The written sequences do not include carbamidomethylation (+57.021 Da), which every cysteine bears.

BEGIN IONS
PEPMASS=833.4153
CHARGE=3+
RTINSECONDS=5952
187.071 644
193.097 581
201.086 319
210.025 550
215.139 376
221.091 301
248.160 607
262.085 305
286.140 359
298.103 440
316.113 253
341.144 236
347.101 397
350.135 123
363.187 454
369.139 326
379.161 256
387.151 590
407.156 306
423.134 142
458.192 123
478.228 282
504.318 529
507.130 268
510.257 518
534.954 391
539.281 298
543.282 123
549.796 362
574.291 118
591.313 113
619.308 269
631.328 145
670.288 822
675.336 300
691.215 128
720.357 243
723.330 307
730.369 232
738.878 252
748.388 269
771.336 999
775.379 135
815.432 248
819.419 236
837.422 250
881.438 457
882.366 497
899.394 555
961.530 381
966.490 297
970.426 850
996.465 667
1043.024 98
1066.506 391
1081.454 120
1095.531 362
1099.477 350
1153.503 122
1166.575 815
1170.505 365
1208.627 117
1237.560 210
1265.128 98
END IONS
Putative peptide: KPGLYTTISHYSQWIDKTMTQ (confidence 0.90)
Formula: C113H172N28O34S
Matched intensity: 9%
Bonds covered: 6 of 20
Taxon: Salmo salar
Order not fixed by the main ion series: K1-S9, S12-Q13, W14-I15, D16-T18, M19-Q21
Marked peaks:
m/z 379.16: y3
m/z 723.33: y6
m/z 961.53: b9
m/z 549.80: b10(2+)
m/z 631.33: b11(2+)
m/z 738.88: b13(2+)
m/z 730.37: b13-NH3(2+)
Apparently also in the isolation window: GYGEVLTTCCGEAEAQTCFDTK/3 at m/z 833.02, with b2 221.09, y2 248.16, y3 363.19, b4 407.16, b6 619.31, b7 720.36, y8 970.43, y10 1170.51

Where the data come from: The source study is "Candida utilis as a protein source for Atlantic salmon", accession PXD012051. Biological source: Salmo salar. Sample details: material: blood plasma. Peptides were produced with trypsin as the protease. Acquired on Q Exactive.